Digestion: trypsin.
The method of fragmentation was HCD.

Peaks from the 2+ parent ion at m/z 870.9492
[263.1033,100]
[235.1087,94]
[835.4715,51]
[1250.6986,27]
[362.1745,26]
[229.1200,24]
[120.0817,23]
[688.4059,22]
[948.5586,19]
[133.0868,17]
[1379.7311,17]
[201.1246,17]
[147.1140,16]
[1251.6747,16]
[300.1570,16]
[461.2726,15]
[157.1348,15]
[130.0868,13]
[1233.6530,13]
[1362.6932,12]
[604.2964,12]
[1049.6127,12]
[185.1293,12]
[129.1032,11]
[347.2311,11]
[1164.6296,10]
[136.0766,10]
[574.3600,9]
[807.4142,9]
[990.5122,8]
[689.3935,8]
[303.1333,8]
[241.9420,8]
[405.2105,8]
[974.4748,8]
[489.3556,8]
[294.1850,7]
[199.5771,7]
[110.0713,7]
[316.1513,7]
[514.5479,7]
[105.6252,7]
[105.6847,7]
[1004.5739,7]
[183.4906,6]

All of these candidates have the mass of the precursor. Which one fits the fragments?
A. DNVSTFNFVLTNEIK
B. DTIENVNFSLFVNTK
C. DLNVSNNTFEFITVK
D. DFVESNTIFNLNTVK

The peptide is DFVESNTIFNLNTVK (D). Number of matched b and y ions: 1 for A, 2 for B, 3 for C and 12 for D.

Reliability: almost certain
Assignments: imm. F at 120.0817 | y1-H2O at 129.1032 | y1-NH3 at 130.0868 | y1 at 147.1140 | int TV at 201.1246 | int VE at 229.1200 | a2 at 235.1087 | b2 at 263.1033 | int SNT at 303.1333 | int VES at 316.1513 | y3 at 347.2311 | b3 at 362.1745 | y4 at 461.2726 | y5 at 574.3600 | y6 at 688.4059 | y7 at 835.4715 | y8 at 948.5586 | y9 at 1049.6127 | y11-NH3 at 1233.6530 | y11 at 1250.6986 | y12-NH3 at 1362.6932 | y12 at 1379.7311